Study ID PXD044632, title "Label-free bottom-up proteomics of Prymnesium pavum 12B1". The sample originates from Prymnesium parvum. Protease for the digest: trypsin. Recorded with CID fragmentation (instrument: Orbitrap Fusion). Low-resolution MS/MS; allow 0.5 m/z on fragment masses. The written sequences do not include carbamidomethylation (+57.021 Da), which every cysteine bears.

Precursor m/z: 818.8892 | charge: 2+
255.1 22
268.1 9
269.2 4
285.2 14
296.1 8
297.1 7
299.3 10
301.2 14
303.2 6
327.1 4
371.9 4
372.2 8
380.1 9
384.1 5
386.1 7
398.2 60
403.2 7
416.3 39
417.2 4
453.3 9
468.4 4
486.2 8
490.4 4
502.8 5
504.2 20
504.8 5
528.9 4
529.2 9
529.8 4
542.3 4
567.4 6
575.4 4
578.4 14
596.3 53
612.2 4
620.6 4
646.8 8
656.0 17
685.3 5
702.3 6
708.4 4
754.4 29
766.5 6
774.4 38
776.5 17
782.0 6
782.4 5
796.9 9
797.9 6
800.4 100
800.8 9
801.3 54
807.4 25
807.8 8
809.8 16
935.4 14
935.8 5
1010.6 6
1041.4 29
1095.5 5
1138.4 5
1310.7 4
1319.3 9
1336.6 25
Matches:
  YYSQCKPNPPTPGK (0.99)
Formula: C73H109N19O22S
Calculated mass: 1635.7715 Da
Mass error: -4.7 ppm
Bond coverage: 8 of 13
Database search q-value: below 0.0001
Neutral mass: 1635.764 Da
Ion assignments:
y3	301.2
b2	327.1
y4-H2O	384.1
a3	386.1
y9(2+)	468.4
b4	542.3
y6-H2O	578.4
y6	596.3
y11(2+)	612.2
y12-H2O(2+)	646.8
y12(2+)	656.0
b5-NH3	685.3
b5	702.3
y8	807.4
parent-H2O(2+)	809.8
y9	935.4
b8	1041.4
y10	1095.5
b9	1138.4
y12	1310.7
b11	1336.6